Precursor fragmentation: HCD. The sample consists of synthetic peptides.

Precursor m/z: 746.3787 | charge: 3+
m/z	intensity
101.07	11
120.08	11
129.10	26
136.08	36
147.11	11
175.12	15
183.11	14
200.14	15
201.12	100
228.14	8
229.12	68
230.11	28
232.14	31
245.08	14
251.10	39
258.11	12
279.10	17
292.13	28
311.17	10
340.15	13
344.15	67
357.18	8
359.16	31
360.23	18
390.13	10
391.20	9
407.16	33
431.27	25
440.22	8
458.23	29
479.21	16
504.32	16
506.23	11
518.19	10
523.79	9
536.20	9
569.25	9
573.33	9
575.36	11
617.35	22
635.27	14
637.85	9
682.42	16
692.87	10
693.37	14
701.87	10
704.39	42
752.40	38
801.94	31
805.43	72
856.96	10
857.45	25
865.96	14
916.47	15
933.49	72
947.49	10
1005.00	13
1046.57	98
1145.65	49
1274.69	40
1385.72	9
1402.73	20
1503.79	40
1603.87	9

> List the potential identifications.
1. VEDYQVTQEVLQTSWAKGR (firm, 99%)

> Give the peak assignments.
201.12 = a2+ | 1046.57 = y9+ | 933.49 = y8+ | 805.43 = y7+ | 229.12 = b2+ | 344.15 = b3+ | 1145.65 = y10+ | 704.39 = y6+ | 1274.69 = y11+ | 1503.79 = y13+ | 251.10 = int DY-CO | 752.40 = y13++ | 136.08 = imm. Y | 407.16 = int DYQ | 801.94 = y14++ | 359.16 = int TQE | 232.14 = y2+ | 458.23 = int VTQE | 230.11 = int TQ | 292.13 = int YQ | 431.27 = y4+ | 857.45 = y15-NH3++ | 617.35 = y5+ | 1402.73 = y12+ | 360.23 = y3+ | 279.10 = int DY | 916.47 = y8-NH3+ | 200.14 = int AK | 175.12 = y1+ | 635.27 = b5+ | 865.96 = y15++ | 693.37 = y12-NH3++ | 245.08 = int ED | 1005.00 = y17++ | 258.11 = int QE | 101.07 = imm. Q | 701.87 = y12++ | 947.49 = y16++ | 856.96 = y15-H2O++ | 692.87 = y12-H2O++ | 573.33 = y10++ | 391.20 = int YQV | 637.85 = y11++ | 523.79 = y9++ | 536.20 = int EDYQ | 1385.72 = y12-NH3+ | 357.18 = int QEV | 228.14 = int QV

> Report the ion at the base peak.
The ion a2+ accounts for m/z 201.12: the first 2 residues (VE), charge 1+, minus CO.

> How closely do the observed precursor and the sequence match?
Theoretical m/z 746.3781; mass error +0.8 ppm.